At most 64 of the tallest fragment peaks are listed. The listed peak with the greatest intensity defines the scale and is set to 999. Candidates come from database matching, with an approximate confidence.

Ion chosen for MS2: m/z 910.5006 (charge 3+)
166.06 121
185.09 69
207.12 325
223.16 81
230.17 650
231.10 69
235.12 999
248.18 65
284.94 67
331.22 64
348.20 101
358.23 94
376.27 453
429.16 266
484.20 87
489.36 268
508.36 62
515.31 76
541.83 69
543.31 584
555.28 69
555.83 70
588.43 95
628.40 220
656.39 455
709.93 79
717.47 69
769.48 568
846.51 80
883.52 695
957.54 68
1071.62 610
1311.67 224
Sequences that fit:
- [TMT6plex]-QGQIINPSEDPHLPQEEVLK[TMT6plex] 99%
Chemical formula: C115[13C]8H199N29[15N]2O38
Calculated monoisotopic mass: 2728.4801 Da
Intensity explained: 90%
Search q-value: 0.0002
Observed mass: 2728.480 Da
Fragment matches:
166.06 121 ?
185.09 69 PS internal
207.12 325 PH-CO internal
223.16 81 ?
230.17 650 tag ion
231.10 69 ?
235.12 999 PH internal
248.18 65 ?
284.94 67 ?
331.22 64 ?
348.20 101 PHL internal
358.23 94 b1
376.27 453 y1
429.16 266 PSED internal
484.20 87 PQEE internal
489.36 268 y2
508.36 62 ?
515.31 76 a3
541.83 69 ?
543.31 584 b3
555.28 69 ?
555.83 70 ?
588.43 95 y3
628.40 220 a4
656.39 455 b4
709.93 79 ?
717.47 69 y4
769.48 568 b5
846.51 80 y5
883.52 695 b6
957.54 68 y6-NH3
1071.62 610 y7
1311.67 224 b10

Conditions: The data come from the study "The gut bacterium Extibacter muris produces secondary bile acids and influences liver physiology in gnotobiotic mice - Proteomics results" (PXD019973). The sample comes from Mus musculus. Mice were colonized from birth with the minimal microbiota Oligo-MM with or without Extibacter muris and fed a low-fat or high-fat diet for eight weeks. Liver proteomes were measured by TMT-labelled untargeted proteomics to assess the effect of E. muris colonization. Sample conditions: material: liver. The peptides come from proteins digested with trypsin. Recorded on Q Exactive HF.